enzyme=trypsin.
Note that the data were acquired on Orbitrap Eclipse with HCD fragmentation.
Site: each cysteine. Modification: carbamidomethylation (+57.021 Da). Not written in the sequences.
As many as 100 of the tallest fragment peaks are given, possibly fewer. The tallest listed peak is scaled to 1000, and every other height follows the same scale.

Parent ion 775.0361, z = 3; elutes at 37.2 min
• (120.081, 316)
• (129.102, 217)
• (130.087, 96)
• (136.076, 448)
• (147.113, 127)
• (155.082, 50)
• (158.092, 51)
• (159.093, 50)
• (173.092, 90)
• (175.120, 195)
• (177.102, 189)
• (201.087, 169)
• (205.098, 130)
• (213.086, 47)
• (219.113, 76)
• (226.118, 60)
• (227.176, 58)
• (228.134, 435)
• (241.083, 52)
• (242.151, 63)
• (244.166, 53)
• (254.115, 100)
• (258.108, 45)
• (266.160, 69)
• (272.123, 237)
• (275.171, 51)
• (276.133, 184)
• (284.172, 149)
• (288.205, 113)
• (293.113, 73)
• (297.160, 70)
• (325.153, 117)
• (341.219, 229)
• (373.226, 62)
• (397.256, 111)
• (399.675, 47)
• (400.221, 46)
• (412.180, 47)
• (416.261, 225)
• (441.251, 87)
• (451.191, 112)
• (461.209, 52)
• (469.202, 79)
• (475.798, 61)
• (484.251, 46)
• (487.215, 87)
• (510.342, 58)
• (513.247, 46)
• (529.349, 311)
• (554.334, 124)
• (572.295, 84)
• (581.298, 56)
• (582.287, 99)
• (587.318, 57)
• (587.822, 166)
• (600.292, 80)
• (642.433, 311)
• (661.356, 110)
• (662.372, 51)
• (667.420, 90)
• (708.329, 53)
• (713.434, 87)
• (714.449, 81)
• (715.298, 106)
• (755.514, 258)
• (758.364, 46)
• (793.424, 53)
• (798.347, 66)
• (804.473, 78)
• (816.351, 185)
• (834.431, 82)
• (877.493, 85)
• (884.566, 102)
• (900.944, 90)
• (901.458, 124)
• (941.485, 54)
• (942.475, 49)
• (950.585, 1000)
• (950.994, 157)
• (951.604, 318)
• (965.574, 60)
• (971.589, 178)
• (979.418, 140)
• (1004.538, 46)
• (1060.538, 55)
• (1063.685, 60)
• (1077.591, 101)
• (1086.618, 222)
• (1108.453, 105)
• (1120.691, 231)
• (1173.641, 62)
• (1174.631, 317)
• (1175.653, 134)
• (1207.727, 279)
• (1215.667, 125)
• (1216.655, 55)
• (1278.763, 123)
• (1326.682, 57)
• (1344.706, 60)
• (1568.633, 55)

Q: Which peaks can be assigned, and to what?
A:
136.076 → imm Y
642.433 → y5+
529.349 → y4+
755.514 → y6+
416.261 → y3+
1086.618 → y9+
175.120 → y1+
816.351 → b8+
971.589 → y8+
979.418 → b9+
205.098 → b4-NH3++
1215.667 → y10+
288.205 → y2+
715.298 → b7+
1108.453 → b10+
884.566 → y7+
798.347 → b8-H2O+
1344.706 → y11+
1326.682 → y11-H2O+
158.092 → y1-NH3+
399.675 → b8-H2O++
513.247 → b5+

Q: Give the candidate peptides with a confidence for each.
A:
1) GRDPSSDTYEEDSELLLQIR (90%)
Another precursor seems to contribute: EAAASGLPLMVIIHK/2 at m/z 775.44, with y1+ 147.113, b2+ 201.087, b3+ 272.123, y2+ 284.172, y3+ 397.256, b6+ 487.215, y4+ 510.342, b10+ 941.485, y8+ 950.585, y10+ 1120.691, y11+ 1207.727, y12+ 1278.763